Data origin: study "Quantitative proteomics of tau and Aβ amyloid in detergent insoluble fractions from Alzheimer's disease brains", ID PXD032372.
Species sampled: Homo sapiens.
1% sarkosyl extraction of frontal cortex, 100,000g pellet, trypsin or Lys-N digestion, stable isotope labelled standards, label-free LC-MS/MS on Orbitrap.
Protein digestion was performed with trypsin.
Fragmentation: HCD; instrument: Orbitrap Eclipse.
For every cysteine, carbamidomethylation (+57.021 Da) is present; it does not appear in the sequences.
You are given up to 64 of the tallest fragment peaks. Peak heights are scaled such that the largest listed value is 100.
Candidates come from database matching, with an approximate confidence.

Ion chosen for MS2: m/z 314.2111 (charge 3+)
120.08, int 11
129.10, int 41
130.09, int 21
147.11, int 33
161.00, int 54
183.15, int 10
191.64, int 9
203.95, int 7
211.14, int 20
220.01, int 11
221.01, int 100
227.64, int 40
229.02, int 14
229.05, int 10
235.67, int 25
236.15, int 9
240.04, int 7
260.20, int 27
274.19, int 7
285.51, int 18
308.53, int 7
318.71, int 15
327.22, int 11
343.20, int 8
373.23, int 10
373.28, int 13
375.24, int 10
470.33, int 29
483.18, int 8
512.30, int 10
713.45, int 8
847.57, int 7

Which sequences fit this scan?
KVKDPLIK (99%)

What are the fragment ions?
  129.10 y1-H2O
  130.09 y1-NH3
  147.11 y1
  211.14 b2-NH3
  227.64 b4-NH3 2+
  235.67 y4 2+
  236.15 b4 2+
  260.20 y2
  308.53 prec-NH3 3+
  343.20 int(VKD)
  373.28 y3
  470.33 y4
  713.45 y6